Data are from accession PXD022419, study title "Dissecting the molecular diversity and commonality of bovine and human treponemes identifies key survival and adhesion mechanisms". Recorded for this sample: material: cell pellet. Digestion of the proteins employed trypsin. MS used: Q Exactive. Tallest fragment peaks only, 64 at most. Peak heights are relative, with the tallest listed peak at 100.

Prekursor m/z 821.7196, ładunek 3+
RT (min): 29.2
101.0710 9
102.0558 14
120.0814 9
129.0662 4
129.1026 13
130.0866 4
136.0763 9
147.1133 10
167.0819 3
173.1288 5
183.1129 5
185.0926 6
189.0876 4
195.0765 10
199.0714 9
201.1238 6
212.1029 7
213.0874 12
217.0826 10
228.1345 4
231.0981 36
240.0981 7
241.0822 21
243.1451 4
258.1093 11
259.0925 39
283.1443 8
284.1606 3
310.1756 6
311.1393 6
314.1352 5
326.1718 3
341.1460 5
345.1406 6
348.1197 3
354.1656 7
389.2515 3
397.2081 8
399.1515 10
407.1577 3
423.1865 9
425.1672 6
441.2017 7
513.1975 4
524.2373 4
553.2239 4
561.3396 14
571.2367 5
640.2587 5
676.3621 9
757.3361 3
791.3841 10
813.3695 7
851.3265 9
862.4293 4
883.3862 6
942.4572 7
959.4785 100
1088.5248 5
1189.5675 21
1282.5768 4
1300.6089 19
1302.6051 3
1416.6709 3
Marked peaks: {"y1 +K": 147.1133, "y3 +NK": 389.2515, "y5 +TA": 561.3396, "y6 +D": 676.3621, "y7 +D": 791.3841, "y8 +A": 862.4293, "y9 +P": 959.4785, "y10 +E": 1088.5248, "y11 +T": 1189.5675, "b2 +EE": 259.0925, "y1-H2O": 129.1026, "y1-NH3": 130.0866, "y9-NH3": 942.4572, "y12-NH3": 1300.6089, "b2-H2O": 241.0822, "b3-H2O": 354.1656, "b4-H2O": 441.2017, "a1": 102.0558, "a2": 231.0981, "internal-IS-CO": 173.1288, "internal-IS-H2O": 183.1129, "internal-SE-CO": 189.0876, "internal-SE-H2O": 199.0714, "internal-IS": 201.1238, "internal-SE": 217.0826, "internal-VQ": 228.1345, "internal-EQ-H2O": 240.0981, "internal-NK": 243.1451, "internal-EQ": 258.1093, "internal-SEQ": 345.1406, "internal-PADD": 399.1515, "internal-PADDTA": 571.2367, "imm(Q)": 101.0710}
Plausible peptides:
1. EEISEQETTVQTEPADDTANKK (almost certain)
PTMs: none | Chemical formula: C100H163N27O45 | Calculated mass: 2462.1296 Da | Error: +3.0 ppm | Intensity explained: 71% | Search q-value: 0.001 | Precursor neutral mass: 2462.137 Da | Cleavage: one end was not made by the enzyme | Order not shown by the fragments: I3-Q11, T18-A19, N20-K21